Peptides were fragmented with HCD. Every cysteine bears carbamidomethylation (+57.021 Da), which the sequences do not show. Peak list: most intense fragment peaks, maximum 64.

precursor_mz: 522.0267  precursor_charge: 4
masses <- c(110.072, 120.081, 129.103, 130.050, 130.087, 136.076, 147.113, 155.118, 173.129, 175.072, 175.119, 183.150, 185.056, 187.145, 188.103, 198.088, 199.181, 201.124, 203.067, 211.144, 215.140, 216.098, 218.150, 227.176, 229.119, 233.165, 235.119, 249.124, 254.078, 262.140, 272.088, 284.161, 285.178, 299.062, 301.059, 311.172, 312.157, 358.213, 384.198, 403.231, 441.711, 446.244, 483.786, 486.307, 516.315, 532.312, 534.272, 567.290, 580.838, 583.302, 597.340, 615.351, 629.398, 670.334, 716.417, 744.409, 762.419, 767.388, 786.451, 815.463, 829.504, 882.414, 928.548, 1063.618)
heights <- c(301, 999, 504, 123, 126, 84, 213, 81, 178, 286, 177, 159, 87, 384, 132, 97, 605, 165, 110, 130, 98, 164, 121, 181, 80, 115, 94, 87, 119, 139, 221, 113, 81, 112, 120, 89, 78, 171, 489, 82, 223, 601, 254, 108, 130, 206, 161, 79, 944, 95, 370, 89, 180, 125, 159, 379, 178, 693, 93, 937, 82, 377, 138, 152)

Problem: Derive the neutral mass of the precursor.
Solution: That works out to 2084.078 Da: (m/z − 1.00728) × 4.

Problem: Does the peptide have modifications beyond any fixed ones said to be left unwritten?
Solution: Yes. Modification entry: deamidation on Q1.

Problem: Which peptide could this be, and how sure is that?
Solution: Q(deam)FKPIFLNTIDPSHPMAK
ID confidence: 99%

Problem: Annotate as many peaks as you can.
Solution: F immonium (120.081); y7 (767.388); y4 (446.244); y1-H2O (129.103); y7++ (384.198); b6-H2O (744.409); y8 (882.414); b5-H2O (597.340); H immonium (110.072); y8++ (441.711); y1 (147.113); b6 (762.419); PIF internal (358.213); y2-NH3 (201.124); y1-NH3 (130.087); y6 (670.334); y2 (218.150); FKPI internal (486.307); y5 (583.302); b5 (615.351); a2 (249.124)

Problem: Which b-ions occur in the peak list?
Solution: b5 and b6.